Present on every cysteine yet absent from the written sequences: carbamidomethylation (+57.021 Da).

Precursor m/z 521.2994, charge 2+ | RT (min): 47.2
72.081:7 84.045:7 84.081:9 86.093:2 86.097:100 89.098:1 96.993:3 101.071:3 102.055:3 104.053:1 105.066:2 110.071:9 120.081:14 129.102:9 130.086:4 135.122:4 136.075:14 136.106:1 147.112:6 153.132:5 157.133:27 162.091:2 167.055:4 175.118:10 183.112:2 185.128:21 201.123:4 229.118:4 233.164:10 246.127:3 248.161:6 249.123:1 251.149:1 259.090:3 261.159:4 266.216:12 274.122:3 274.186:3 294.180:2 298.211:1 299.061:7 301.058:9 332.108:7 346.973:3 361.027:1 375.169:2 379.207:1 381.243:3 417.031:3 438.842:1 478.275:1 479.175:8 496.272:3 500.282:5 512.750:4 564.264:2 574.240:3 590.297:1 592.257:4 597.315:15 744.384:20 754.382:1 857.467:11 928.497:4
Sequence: LAIFTDDIK[Label:13C(6)]
ID confidence: 99%
PTMs: a heavy SILAC label on K9; Chemical formula: C42[13C]6H78N10O15; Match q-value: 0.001; Protein match: Syntaxin-1B (Stx1b, P61264); Position in protein: 173-181; Species: Mus musculus; Neutral mass: 1040.584 Da
Peak annotations: 86.097 imm. L/I, 157.133 a2, 185.128 b2, 744.384 y6, 597.315 y5, 120.081 imm. F, 266.216 y2, 857.467 y7, 233.164 internal-IF-CO, 479.175 internal-FTDD, 332.108 internal-TDD, 153.132 y1, 201.123 internal-DI-CO, 261.159 internal-IF, 229.118 internal-DI, 135.122 y1-H2O, 928.497 y8, 381.243 y3, 496.272 y4, 249.123 internal-FT, 298.211 b3, 136.106 y1-NH3

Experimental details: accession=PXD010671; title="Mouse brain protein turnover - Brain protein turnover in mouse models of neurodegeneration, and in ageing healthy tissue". The sample was taken from Mus musculus. The sample: medium: heavy lysine (13C6-lysine) diet. The digesting enzyme was trypsin. Spectra were acquired by HCD fragmentation; the instrument was Q Exactive.